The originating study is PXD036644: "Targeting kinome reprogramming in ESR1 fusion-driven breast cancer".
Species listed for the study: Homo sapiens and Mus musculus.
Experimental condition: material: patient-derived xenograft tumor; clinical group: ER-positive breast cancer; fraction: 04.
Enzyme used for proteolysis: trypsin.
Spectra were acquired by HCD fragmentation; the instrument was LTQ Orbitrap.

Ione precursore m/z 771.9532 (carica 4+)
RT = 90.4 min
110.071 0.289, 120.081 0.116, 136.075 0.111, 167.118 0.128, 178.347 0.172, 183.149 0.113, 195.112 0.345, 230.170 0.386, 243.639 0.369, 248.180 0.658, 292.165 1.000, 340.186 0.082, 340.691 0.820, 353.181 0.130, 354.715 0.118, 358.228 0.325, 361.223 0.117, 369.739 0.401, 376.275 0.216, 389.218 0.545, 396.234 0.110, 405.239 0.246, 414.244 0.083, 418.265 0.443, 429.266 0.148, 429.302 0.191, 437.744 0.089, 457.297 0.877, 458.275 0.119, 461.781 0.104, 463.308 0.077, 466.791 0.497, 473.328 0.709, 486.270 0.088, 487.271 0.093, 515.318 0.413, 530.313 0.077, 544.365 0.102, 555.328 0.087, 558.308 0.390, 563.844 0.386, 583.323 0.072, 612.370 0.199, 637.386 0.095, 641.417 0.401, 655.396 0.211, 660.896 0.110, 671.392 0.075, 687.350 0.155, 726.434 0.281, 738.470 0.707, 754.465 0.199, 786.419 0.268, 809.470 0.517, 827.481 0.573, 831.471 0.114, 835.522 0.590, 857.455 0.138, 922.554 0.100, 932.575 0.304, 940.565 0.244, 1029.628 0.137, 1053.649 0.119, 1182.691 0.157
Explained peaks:
y1 +K[TMT6plex]	376.275
y2 +P	473.328
y3 +A	544.365
y4 +P	641.417
y5 +P	738.470
y5++	369.739
y6 +P	835.522
y6++	418.265
y7 +P	932.575
y7++	466.791
y8 +P	1029.628
y8++	515.318
y9++ +P	563.844
y10++ +P	612.370
y11++ +P	660.896
b2 +[TMT6plex]-GA	358.228
b3 +V	457.297
b5 +PT	655.396
b6 +A	726.434
b7 +T	827.481
b8 +I	940.565
b9 +I	1053.649
b10 +E	1182.691
y5-NH3++	361.223
y7-NH3++	458.275
y9-NH3++	555.328
b5-H2O	637.386
b7-H2O	809.470
b8-H2O	922.554
a3	429.302
int(PP-CO)	167.118
int(PP)	195.112
int(PPP)	292.165
int(IEP)	340.186
int(PPPP)	389.218
int(PPPPP)	486.270
int(PPPPPP)	583.323
tag ion	230.170
First choice: [TMT6plex]-GAVPTATIIEPPPPPPPPPPPPPPAPK[TMT6plex] (99%)
Modifications: a TMT 6/10/11-plex tag on the N-terminus and a TMT 6/10/11-plex tag on K27 | Monoisotopic mass: 3083.7829 Da | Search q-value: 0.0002 | Precursor neutral mass: 3083.784 Da | Order taken from the database: G1-A2, P4-T5